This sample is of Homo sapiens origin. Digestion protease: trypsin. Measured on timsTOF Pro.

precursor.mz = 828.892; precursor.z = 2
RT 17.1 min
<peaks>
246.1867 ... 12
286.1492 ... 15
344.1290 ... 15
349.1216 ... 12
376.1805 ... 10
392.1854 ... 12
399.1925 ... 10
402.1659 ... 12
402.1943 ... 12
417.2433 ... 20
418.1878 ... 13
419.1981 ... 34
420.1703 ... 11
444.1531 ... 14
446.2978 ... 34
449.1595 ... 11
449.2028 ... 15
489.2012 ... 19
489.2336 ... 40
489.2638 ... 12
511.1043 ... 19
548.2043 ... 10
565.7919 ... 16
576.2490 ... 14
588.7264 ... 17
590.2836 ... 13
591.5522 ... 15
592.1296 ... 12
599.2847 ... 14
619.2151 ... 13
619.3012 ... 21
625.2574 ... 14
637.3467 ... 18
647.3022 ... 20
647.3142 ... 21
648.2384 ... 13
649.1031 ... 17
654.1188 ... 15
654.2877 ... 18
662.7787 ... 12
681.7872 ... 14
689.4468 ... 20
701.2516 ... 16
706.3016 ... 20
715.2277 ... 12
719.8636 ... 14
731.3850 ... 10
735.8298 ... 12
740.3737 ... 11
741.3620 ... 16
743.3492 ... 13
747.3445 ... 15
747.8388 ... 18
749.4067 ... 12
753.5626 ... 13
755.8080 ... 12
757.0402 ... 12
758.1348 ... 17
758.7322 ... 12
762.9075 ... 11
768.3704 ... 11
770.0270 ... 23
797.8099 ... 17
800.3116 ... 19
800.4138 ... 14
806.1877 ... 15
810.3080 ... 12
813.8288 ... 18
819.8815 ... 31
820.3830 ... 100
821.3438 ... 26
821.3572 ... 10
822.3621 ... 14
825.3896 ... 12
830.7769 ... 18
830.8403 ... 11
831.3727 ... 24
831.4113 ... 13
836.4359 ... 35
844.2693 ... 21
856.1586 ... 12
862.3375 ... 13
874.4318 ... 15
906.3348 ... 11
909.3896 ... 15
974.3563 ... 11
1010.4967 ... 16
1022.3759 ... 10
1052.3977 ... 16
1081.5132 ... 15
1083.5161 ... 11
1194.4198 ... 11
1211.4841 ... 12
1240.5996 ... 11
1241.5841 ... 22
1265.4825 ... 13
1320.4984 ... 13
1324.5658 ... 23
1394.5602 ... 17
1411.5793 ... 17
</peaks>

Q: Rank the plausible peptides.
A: KSSDASAC(pam)SSSEISVK, probability 99%

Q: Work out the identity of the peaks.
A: b8-18(2+) 402.17; b4 418.19; y4 446.30; b10-18(2+) 489.20; b5 489.23; a7 619.30; b7 647.30; b13-17(2+) 654.29; b13(2+) 662.78; b14(2+) 706.30; y7-18 731.39; y7 749.41; p-18(2+) 819.88; p-17(2+) 820.38; b8 821.34; y8 836.44; y9 1010.50; y10 1081.51; b12 1211.48; b13 1324.57; b14-17 1394.56; b14 1411.58

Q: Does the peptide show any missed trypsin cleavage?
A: 1, on the C-terminal side of K1.